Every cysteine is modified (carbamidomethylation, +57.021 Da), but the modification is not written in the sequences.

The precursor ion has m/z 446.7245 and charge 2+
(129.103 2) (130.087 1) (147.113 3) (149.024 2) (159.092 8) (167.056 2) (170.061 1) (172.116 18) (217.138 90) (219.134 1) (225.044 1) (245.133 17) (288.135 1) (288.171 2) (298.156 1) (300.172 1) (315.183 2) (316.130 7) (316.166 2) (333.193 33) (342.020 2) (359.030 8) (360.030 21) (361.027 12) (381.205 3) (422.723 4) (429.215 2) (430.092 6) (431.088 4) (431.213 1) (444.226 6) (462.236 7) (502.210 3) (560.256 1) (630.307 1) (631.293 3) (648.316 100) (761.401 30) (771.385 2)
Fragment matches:
- 147.113: y1 +K
- 333.193: y2 +W
- 462.236: y3 +E
- 648.316: y4 +W
- 761.401: y5 +I
- 381.205: y5^2
- 245.133: b2 +MI
- 431.213: b3 +W
- 560.256: b4 +E
- 129.103: y1-18
- 130.087: y1-17
- 315.183: y2-18
- 316.166: y2-17
- 444.226: y3-18
- 630.307: y4-18
- 631.293: y4-17
- 217.138: a2
- 288.135: int WE-28
- 300.172: int IW
- 316.130: int WE
- 429.215: int IWE
- 502.210: int WEW
- 159.092: immonium W
ID: MIWEWK (prob. 99%)
Mods: none
Calculated monoisotopic mass: 891.4313 Da
Precursor error: +3.5 ppm
Matched intensity: 79%
Bonds covered: 5 of 5
Precursor neutral mass: 891.434 Da
Order not fixed by the main ion series: none

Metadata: Taxon: Homo sapiens. The digest was prepared with trypsin. Fragmented using HCD.